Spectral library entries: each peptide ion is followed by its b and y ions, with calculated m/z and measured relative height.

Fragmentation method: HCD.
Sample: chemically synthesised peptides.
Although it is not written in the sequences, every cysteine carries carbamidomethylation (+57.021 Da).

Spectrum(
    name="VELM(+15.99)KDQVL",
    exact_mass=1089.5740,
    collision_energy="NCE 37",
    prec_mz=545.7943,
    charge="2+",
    peaks=[
    (132.102,390,"y1+"),
    (229.118,1000,"b2+"),
    (231.170,150,"y2+"),
    (342.202,170,"b3+"),
    (375.197,70,"y6++"),
    (430.713,60,"b7++"),
    (489.238,100,"b4+"),
    (602.351,220,"y5+"),
    (732.360,210,"b6+"),
    (749.386,220,"y6+"),
    (860.418,230,"b7+"),
    (862.470,90,"y7+"),
    (959.487,30,"b8+"),
    (991.513,30,"y8+")
]
)

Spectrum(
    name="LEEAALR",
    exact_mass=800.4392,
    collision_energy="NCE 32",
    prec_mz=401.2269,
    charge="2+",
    peaks=[
    (175.119,1000,"y1+"),
    (243.134,220,"b2+"),
    (288.203,70,"y2+"),
    (359.240,130,"y3+"),
    (372.177,20,"b3+"),
    (430.277,320,"y4+"),
    (559.320,840,"y5+"),
    (688.362,370,"y6+")
]
)

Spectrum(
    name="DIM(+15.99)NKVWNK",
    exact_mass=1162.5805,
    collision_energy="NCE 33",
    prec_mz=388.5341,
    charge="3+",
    peaks=[
    (147.113,810,"y1+"),
    (229.118,180,"b2+"),
    (261.156,920,"y2+"),
    (337.703,80,"y5++"),
    (376.154,60,"b3+"),
    (394.724,170,"y6++"),
    (447.235,1000,"y3+"),
    (468.242,470,"y7++"),
    (524.784,60,"y8++"),
    (546.303,660,"y4+"),
    (674.398,240,"y5+"),
    (788.441,140,"y6+")
]
)

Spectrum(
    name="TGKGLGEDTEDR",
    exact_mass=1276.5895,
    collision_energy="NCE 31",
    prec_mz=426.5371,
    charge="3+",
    peaks=[
    (159.076,210,"b2+"),
    (175.119,540,"y1+"),
    (257.653,30,"b6++"),
    (260.622,140,"y4++"),
    (287.171,70,"b3+"),
    (290.146,690,"y2+"),
    (322.174,80,"b7++"),
    (344.193,120,"b4+"),
    (379.688,80,"b8++"),
    (419.188,990,"y3+"),
    (457.277,220,"b5+"),
    (514.298,380,"b6+"),
    (520.236,980,"y4+"),
    (560.267,90,"y10++"),
    (588.778,170,"y11++"),
    (635.263,1000,"y5+"),
    (643.341,180,"b7+"),
    (758.368,170,"b8+"),
    (764.306,80,"y6+"),
    (821.327,150,"y7+"),
    (934.411,50,"y8+"),
    (991.433,140,"y9+")
]
)

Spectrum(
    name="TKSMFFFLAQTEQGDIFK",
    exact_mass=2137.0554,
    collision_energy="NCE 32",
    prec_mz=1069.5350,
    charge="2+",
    peaks=[
    (147.113,150,"y1+"),
    (230.150,510,"b2+"),
    (294.181,430,"y2+"),
    (317.182,240,"b3+"),
    (407.265,220,"y3+"),
    (448.222,150,"b4+"),
    (579.314,300,"y5+"),
    (595.291,260,"b5+"),
    (707.372,230,"y6+"),
    (742.359,280,"b6+"),
    (836.415,230,"y7+"),
    (889.428,240,"b7+"),
    (937.463,450,"y8+"),
    (1002.512,340,"b8+"),
    (1065.521,320,"y9+"),
    (1073.549,170,"b9+"),
    (1136.558,1000,"y10+"),
    (1201.607,60,"b10+"),
    (1249.642,580,"y11+"),
    (1396.711,450,"y12+"),
    (1543.779,290,"y13+"),
    (1690.848,100,"y14+")
]
)